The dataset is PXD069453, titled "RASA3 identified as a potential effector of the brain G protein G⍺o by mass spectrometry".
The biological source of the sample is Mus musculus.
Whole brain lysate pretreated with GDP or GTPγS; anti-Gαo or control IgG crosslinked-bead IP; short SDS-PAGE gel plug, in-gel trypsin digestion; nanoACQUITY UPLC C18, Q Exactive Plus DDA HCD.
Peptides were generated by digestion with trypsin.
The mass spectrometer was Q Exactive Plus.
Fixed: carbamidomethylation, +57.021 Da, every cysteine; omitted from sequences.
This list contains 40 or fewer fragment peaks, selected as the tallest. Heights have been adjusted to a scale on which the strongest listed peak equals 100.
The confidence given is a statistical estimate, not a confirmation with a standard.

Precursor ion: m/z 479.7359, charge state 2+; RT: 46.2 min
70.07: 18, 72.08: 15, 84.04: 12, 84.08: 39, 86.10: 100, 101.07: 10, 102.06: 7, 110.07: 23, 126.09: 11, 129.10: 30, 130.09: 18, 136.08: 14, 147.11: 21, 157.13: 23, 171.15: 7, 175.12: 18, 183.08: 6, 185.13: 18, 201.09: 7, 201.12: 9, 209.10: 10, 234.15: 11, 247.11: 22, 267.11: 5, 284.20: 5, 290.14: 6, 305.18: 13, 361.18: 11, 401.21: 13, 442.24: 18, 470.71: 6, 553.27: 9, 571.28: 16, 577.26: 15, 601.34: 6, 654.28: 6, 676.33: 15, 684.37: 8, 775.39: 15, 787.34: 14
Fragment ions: 84.04 a_1; 84.08 immonium K-NH3; 86.10 immonium L/I; 101.07 immonium Q; 102.06 immonium E; 110.07 immonium H; 129.10 y_1-H2O; 130.09 y_1-NH3; 136.08 immonium Y; 147.11 y_1; 209.10 int(HA); 234.15 y_2; 247.11 a_2; 267.11 int(EH); 305.18 y_3; 442.24 y_4; 553.27 y_5-H2O; 571.28 y_5; 654.28 b_5; 684.37 y_6
Ranking:
1) (pyro)-QYLEHASK	firm, 99%
PTMs: cyclisation to pyroglutamate on the N-terminus | Precursor mass error: +1.7 ppm | Intensity explained: 62% | Cleavages seen: 6 of 7 | Species: Mus musculus | Order taken from the database: Q1-Y2